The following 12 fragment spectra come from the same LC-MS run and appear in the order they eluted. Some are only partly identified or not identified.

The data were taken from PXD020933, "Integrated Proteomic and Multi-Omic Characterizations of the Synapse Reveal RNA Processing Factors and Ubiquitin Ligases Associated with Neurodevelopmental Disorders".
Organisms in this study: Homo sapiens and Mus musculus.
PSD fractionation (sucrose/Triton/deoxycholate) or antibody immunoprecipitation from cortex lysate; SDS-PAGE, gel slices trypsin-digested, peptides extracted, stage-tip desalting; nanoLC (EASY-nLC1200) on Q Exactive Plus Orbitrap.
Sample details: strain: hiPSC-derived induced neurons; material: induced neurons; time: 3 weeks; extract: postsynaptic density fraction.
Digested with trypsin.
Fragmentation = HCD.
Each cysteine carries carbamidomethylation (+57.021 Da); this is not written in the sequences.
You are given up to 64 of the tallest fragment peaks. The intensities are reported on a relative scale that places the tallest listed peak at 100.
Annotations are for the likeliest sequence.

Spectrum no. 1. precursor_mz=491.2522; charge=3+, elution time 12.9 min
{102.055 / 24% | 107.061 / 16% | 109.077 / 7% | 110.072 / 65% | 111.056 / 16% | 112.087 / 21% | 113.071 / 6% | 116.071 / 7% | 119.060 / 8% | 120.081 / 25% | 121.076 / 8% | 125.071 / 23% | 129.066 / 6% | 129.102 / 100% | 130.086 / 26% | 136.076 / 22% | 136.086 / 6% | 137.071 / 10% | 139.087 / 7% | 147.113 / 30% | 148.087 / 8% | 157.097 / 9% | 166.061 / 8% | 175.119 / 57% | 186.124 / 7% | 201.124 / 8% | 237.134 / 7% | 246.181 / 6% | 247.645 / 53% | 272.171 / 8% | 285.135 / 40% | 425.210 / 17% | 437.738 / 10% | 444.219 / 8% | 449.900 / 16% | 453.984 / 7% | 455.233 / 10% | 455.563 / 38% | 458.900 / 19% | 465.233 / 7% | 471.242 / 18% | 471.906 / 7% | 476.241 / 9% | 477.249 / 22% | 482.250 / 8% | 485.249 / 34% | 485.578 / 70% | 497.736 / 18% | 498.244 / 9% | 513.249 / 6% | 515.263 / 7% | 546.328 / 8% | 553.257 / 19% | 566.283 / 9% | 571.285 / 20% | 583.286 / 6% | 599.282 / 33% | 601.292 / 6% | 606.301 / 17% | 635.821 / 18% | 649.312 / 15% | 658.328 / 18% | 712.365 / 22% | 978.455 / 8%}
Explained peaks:
mz,ion
175.119,y1
247.645,y3^2
566.283,y8^2
458.900,y10^3
599.282,b5
712.365,b6
425.210,b7^2
978.455,b8
649.312,b10^2
477.249,y3-NH3
606.301,y4-NH3
635.821,y9-NH3^2
157.097,a2
571.285,a5
485.249,p-H2O^3
485.578,p-NH3^3
102.055,Imm-E
110.072,Imm-H
112.087,Imm-R-NH3
136.076,Imm-Y
Proposed peptides: {"[+26.0157]-ASREEIHEYRR": "likely"}

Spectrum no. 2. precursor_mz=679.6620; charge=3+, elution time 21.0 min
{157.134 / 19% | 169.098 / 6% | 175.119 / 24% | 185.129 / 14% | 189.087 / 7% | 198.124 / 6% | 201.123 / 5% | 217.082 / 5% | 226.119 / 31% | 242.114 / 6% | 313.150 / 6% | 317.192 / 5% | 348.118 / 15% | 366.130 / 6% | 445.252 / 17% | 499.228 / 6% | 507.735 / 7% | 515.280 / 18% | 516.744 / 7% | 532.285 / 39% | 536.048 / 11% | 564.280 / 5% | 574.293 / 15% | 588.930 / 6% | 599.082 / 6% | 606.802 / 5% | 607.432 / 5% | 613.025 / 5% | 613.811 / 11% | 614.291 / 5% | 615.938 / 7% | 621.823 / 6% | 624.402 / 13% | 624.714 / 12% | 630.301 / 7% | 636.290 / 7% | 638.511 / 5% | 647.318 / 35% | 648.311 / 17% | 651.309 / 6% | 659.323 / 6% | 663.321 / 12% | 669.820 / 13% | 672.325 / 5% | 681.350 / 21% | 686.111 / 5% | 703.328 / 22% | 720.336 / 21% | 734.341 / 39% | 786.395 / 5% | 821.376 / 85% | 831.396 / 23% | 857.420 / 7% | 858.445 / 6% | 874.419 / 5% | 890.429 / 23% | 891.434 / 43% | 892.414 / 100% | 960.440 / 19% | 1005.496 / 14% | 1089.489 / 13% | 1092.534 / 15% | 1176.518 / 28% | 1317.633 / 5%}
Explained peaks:
mz,ion
175.119,y1
445.252,y4
532.285,y5
647.318,y6
734.341,y7
821.376,y8
892.414,y9
1005.496,y10
1092.534,y11
1317.633,y13
659.323,y13^2
189.087,b2
720.336,b7
516.744,b10^2
242.114,b3-H2O
507.735,b10-H2O^2
564.280,b11-H2O^2
157.134,int LA-CO
169.098,int AP
185.129,int LA
198.124,int PQ-CO
201.123,int SL
226.119,int PQ
313.150,int PQS
Proposed peptides: {"TSANM[+15.9949]KAPQSLASSN[+0.9840]SAQAR": "near certain"}
Mass error: +2.4 ppm

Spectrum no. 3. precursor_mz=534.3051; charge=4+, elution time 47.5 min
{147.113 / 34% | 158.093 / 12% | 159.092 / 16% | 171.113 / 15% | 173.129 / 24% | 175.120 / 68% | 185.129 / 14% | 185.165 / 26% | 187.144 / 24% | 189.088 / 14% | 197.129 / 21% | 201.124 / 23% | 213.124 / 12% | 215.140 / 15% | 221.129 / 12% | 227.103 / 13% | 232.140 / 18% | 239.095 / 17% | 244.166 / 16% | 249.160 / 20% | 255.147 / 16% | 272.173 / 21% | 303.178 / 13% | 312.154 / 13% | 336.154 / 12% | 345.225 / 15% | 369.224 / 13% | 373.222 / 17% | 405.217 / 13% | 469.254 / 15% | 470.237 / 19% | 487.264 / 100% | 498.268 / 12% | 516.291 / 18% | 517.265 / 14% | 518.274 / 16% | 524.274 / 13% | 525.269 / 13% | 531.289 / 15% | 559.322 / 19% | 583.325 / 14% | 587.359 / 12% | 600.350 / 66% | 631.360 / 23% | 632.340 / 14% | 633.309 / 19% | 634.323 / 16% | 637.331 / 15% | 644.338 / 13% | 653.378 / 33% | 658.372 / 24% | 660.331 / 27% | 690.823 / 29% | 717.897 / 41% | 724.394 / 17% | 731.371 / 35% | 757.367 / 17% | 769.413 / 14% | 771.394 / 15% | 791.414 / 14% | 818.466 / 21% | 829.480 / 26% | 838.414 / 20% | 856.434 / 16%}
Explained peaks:
mz,ion
175.120,y1
272.173,y2
373.222,y3
487.264,y4
600.350,y5
653.378,b12^2
717.897,b13^2
158.093,y1-NH3
255.147,y2-NH3
469.254,y4-H2O
470.237,y4-NH3
583.325,y5-NH3
Proposed peptides: {"KLLSKEPSPPIDEVINTPR via the M+1 peak": "very likely"}

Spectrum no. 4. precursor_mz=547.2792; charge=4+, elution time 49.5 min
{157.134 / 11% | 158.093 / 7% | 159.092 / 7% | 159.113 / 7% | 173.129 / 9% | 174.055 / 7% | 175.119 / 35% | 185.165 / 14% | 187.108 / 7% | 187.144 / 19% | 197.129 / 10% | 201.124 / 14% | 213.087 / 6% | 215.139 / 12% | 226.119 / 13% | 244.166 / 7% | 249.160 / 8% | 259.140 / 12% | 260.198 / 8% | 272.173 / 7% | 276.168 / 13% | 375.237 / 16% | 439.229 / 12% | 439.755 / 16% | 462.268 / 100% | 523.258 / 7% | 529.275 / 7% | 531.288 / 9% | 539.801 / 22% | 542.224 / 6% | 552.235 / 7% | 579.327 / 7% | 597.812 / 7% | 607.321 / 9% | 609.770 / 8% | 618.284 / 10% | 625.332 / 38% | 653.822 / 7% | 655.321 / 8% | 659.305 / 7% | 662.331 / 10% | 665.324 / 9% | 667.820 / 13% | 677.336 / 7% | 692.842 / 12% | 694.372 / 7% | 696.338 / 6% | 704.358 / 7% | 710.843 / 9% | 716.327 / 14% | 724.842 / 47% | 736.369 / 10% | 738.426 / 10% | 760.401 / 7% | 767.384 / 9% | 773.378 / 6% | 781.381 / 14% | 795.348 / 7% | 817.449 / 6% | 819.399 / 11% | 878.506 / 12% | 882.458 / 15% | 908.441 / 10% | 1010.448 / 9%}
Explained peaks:
mz,ion
175.119,y1
276.168,y2
375.237,y3
462.268,y4
625.332,y5
655.321,b5
1010.448,b8
618.284,b10^2
667.820,b11^2
724.842,b12^2
781.381,b13^2
158.093,y1-NH3
259.140,y2-NH3
607.321,y5-H2O
531.288,y9-H2O^2
882.458,y15-H2O^2
609.770,b10-NH3^2
659.305,b11-NH3^2
716.327,b12-NH3^2
159.113,int SV-CO
173.129,int VT-CO
187.108,int SV
201.124,int VT
226.119,int PQ
439.229,int PQVN
159.092,Imm-W
Proposed peptides: {"W[+31.9898]SVHIAM[+15.9949]HPQVNIYSVTR": "likely"}

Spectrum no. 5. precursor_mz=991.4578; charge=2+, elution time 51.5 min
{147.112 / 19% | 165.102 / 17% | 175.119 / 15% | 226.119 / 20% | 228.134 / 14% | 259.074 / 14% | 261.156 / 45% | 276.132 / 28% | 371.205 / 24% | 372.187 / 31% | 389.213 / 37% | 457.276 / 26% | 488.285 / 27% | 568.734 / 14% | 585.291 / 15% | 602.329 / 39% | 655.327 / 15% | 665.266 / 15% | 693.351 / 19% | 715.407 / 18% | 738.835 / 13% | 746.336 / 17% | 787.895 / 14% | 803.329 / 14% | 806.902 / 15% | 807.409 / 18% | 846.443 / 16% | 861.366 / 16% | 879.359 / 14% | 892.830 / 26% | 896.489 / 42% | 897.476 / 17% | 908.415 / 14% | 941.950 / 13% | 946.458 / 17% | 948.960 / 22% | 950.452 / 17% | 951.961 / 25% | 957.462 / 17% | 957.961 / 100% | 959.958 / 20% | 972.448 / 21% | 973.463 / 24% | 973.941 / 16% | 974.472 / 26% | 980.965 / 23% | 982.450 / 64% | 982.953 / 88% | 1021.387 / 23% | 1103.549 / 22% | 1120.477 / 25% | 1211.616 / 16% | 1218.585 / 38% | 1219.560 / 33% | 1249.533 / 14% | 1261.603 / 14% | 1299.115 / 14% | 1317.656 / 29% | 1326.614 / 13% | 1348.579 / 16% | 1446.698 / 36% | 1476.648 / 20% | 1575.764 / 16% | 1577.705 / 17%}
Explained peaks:
mz,ion
147.112,y1
261.156,y2
389.213,y3
488.285,y4
602.329,y5
715.407,y6
846.443,y7
1103.549,y9
1218.585,y10
1317.656,y11
1446.698,y12
787.895,y13^2
665.266,b5
879.359,b7
568.734,b9^2
861.366,b14^2
371.205,y3-H2O
372.187,y3-NH3
585.291,y5-NH3
259.074,b2-H2O
746.336,b6-H2O
982.450,p-H2O^2
982.953,p-NH3^2
228.134,int LN
Proposed peptides: {"[+42.0106]-M[+15.9949]SMKEVDEQMLNVQNK": "very likely"}
Mass error: +2.8 ppm

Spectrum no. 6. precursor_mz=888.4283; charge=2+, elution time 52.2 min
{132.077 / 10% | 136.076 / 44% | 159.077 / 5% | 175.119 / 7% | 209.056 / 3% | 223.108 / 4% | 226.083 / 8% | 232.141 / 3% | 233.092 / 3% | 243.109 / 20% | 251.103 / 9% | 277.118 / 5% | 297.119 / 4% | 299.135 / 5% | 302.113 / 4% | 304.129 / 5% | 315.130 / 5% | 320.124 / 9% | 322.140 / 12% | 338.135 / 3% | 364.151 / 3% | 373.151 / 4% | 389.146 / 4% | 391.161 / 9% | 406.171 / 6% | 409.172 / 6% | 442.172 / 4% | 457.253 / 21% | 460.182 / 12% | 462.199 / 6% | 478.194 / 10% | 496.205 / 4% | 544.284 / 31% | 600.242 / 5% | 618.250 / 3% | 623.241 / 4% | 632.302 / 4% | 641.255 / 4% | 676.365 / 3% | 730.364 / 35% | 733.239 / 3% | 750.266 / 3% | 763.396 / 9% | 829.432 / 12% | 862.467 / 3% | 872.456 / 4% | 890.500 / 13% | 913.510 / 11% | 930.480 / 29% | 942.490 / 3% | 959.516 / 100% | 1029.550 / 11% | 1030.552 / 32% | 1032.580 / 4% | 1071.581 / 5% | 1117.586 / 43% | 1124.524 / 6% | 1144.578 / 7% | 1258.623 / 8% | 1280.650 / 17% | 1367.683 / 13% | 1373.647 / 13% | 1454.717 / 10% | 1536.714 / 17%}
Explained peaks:
mz,ion
175.119,y1
676.365,y6
763.396,y7
862.467,y8
959.516,y9
1030.552,y10
1117.586,y11
1280.650,y12
1367.683,y13
1454.717,y14
159.077,b2
322.140,b3
409.172,b4
496.205,b5
942.490,y9-NH3
304.129,b3-H2O
391.161,b4-H2O
478.194,b5-H2O
641.255,b6-H2O
223.108,int YS-CO
233.092,int YS-H2O
251.103,int YS
320.124,int YSS-H2O
338.135,int YSS
136.076,Imm-Y
Proposed peptides: {"SAYSSYSAPVSSSLS[+27.9949]VR": "long shot", "SAYSSYSAPVSSS[+27.9949]LSVR": "long shot", "SAYSSYSAPVSS[+27.9949]SLSVR": "long shot"}

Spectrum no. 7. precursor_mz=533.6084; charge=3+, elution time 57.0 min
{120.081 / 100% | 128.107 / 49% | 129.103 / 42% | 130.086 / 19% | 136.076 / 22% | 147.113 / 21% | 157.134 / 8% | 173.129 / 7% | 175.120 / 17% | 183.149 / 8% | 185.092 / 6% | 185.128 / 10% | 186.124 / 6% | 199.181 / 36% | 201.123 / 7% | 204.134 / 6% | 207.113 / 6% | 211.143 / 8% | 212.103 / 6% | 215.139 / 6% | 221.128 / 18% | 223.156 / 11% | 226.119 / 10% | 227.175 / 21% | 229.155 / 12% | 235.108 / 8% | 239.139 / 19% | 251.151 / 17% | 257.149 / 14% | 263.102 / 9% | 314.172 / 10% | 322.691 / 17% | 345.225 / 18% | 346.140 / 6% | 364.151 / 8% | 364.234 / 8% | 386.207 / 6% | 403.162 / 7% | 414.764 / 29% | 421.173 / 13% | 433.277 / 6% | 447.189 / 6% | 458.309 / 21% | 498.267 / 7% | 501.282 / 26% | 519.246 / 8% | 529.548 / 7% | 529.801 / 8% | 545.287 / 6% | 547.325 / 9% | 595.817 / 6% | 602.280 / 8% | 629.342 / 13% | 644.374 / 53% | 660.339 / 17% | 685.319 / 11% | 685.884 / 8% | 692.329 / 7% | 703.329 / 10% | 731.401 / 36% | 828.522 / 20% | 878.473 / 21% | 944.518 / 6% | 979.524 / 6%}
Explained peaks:
mz,ion
147.113,y1
433.277,y4
547.325,y5
644.374,y6
322.691,y6^2
731.401,y7
878.473,y8
979.524,y9
257.149,b2
519.246,b4
129.103,y1-H2O
130.086,y1-NH3
239.139,b2-H2O
386.207,b3-H2O
602.280,b5-H2O
703.329,b6-H2O
128.107,a1
229.155,a2
185.092,int SP
186.124,int GK
207.113,int FS-CO
212.103,int PN
235.108,int FS
263.102,int FD
346.140,int TFD-H2O
364.151,int TFD
498.267,int PNTGK
120.081,Imm-F
Proposed peptides: {"[+42.0106]-LTFDTTFSPNTGKK": "very likely"}
Mass error: +2.9 ppm

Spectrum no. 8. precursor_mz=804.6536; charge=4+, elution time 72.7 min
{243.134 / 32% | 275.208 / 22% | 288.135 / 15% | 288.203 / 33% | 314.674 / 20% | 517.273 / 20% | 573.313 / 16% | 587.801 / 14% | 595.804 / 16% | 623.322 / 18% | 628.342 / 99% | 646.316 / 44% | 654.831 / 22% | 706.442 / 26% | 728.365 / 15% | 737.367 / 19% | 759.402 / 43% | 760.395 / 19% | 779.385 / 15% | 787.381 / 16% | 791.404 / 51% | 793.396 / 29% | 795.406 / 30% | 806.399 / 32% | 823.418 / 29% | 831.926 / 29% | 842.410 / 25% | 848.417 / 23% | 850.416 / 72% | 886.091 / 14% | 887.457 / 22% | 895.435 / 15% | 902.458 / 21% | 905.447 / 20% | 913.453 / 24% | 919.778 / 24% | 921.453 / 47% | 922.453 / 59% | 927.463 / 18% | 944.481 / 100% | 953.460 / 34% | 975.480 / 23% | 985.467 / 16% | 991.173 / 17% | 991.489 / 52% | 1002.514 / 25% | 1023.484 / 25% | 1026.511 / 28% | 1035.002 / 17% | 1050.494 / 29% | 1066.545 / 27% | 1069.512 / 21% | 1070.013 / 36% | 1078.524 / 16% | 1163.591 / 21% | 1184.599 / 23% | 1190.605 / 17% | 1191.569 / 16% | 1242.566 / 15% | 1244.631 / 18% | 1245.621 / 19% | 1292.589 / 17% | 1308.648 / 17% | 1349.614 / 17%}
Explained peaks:
mz,ion
288.203,y2
517.273,y4
646.316,y5
759.402,y6
887.457,y7
944.481,y8
953.460,y25^3
831.926,b15^2
913.453,b16^2
1035.002,b18^2
1078.524,b19^2
927.463,y8-NH3
823.418,b15-NH3^2
1069.512,b19-H2O^2
1070.013,b19-NH3^2
Proposed peptides: {"QILELEERHSAEVAGYQDSIGQLENDLR via the M+3 peak": "very likely"}

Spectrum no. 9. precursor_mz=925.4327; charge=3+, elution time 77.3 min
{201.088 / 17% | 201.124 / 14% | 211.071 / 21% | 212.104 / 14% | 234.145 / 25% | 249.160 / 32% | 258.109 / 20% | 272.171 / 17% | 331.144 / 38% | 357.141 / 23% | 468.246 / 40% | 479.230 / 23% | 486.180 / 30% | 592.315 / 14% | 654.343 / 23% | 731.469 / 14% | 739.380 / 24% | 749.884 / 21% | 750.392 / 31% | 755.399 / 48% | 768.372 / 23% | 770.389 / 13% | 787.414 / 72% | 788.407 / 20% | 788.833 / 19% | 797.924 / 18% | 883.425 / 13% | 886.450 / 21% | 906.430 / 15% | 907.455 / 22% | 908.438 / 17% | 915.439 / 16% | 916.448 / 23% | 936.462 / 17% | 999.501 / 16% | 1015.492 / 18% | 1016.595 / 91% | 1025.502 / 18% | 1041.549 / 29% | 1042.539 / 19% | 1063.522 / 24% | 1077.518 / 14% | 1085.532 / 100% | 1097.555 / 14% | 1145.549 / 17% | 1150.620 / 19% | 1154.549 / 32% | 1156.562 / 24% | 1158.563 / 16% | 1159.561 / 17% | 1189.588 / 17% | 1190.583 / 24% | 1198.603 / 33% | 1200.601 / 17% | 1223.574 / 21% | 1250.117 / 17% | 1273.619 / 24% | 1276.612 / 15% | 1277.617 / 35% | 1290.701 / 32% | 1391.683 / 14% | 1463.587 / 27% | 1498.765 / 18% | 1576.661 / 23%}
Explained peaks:
mz,ion
234.145,y2
468.246,y4
654.343,y6
755.399,y7
1085.532,y10
1198.603,y11
1273.619,y22^2
357.141,b3
486.180,b4
1463.587,b12
1576.661,b13
788.833,b13^2
211.071,b2-H2O
201.088,a2
331.144,int ICG
Proposed peptides: {"[+42.0106]-ADQELM[+15.9949]TYSHDNIICGITSVSFSK": "long shot"}

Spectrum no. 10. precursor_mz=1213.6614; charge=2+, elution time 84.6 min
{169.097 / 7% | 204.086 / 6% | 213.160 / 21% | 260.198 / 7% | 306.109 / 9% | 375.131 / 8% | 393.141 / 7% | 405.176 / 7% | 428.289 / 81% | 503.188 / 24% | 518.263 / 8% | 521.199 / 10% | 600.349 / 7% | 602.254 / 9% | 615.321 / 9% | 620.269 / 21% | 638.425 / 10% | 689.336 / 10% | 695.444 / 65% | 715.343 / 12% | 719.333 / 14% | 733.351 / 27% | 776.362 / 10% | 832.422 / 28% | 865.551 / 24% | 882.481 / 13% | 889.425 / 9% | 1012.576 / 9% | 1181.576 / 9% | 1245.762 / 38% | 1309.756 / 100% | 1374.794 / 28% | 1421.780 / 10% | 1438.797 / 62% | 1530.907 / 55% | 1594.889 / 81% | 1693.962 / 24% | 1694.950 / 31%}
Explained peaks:
mz,ion
260.198,y2
428.289,y4
638.425,y6
695.444,y7
865.551,y9
1012.576,y10
1309.756,y13
1438.797,y14
1594.889,y16
1693.962,y17
213.160,b2
518.263,b4
733.351,b6
832.422,b7
1245.762,y13-CH4SO
1374.794,y14-CH4SO
1421.780,y14-NH3
715.343,b6-H2O
169.097,int PA
306.109,int SW[+31.9898]
375.131,int SW[+31.9898]S-H2O
393.141,int SW[+31.9898]S
405.176,int VSW[+31.9898]
521.199,int SW[+31.9898]SQ
615.321,int PSIM[+15.9949]GI
Proposed peptides: {"IVSW[+31.9898]SQVGVEPSIM[+15.9949]GIGPIPAIK": "very likely"}
Mass error: +6.4 ppm

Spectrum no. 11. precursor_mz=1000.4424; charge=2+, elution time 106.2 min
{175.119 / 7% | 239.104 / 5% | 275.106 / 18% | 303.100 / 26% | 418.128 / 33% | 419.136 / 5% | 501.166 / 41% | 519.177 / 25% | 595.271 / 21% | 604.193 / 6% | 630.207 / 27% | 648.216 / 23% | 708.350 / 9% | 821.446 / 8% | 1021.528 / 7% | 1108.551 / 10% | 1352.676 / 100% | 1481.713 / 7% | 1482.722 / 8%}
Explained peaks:
mz,ion
175.119,y1
595.271,y5
708.350,y6
821.446,y7
1021.528,y9
1108.551,y10
1352.676,y12
1481.713,y13
303.100,b2
418.128,b3
519.177,b4
648.216,b5
501.166,b4-H2O
630.207,b5-H2O
275.106,a2
1482.722,y13 13C
Proposed peptides: {"[+42.0106]-MEDTEPFSAELLSAMMR": "very likely"}
Mass error: -1.7 ppm

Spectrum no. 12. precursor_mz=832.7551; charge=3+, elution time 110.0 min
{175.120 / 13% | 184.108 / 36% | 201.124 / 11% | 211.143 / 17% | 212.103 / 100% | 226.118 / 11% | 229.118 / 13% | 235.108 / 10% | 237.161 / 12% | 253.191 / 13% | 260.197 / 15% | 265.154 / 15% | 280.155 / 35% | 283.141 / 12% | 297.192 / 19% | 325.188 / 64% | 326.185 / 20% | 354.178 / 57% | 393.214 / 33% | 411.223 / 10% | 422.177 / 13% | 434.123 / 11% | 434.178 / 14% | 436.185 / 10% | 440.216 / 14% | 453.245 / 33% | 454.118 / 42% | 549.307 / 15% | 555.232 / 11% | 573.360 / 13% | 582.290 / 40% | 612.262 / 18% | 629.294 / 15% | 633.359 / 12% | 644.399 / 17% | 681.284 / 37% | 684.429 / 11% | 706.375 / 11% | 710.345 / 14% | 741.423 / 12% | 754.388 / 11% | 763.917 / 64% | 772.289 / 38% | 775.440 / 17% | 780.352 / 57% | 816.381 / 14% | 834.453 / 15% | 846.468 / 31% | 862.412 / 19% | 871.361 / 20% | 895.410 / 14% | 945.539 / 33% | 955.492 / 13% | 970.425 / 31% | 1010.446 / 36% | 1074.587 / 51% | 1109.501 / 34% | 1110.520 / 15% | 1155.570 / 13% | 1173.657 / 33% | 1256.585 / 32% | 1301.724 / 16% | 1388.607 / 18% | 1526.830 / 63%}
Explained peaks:
mz,ion
260.197,y2
573.360,y5
644.399,y6
775.440,y7
846.468,y8
945.539,y9
1074.587,y10
1173.657,y11
1301.724,y13
1526.830,y16
763.917,y16^2
212.103,b2
325.188,b3
440.216,b4
612.262,b6
772.289,b7
871.361,b8
970.425,b9
184.108,a2
297.192,a3
201.124,int ID-CO
226.118,int PGA
229.118,int ID
283.141,int PGAG
354.178,int PGAGA
453.245,int PGAGAV
Proposed peptides: {"[+26.0157]-NAIDDGCVVPGAGAVEVAMAEALIK": "very likely"}
Mass error: +1.4 ppm